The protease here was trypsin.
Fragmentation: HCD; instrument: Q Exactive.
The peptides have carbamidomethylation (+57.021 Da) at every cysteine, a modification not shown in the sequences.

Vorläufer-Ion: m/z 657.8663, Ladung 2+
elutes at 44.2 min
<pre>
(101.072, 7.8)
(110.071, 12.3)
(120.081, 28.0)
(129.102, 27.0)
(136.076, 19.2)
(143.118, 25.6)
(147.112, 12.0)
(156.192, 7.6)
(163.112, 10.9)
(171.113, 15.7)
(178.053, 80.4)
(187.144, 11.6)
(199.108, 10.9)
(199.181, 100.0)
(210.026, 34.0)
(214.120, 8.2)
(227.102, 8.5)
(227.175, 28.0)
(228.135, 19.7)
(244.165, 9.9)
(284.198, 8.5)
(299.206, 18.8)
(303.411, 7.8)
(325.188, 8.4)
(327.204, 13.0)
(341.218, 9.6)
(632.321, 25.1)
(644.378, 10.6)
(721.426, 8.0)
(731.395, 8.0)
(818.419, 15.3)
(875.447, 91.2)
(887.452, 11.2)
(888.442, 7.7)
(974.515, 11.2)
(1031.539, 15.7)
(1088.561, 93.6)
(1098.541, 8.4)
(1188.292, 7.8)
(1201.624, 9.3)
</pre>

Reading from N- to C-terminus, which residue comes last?
Lysine, i.e. K.

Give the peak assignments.
- 129.102: y1-H2O
- 143.118: int(LG-CO)
- 147.112: y1
- 171.113: int(LG)
- 199.181: a2
- 214.120: int(VN)
- 227.175: b2
- 228.135: int(LGG)
- 284.198: b3
- 327.204: int(LGGV)
- 341.218: b4
- 632.321: y5
- 731.395: y6
- 818.419: y7
- 875.447: y8
- 974.515: y9
- 1031.539: y10
- 1088.561: y11
- 1201.624: y12

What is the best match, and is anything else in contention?
LLGGVGSVNEELK (prob. 99%)

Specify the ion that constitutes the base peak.
m/z 199.181 corresponds to a2, i.e. the first 2 residues (LL), charge 1+, minus CO.

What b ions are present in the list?
b2, b3 and b4.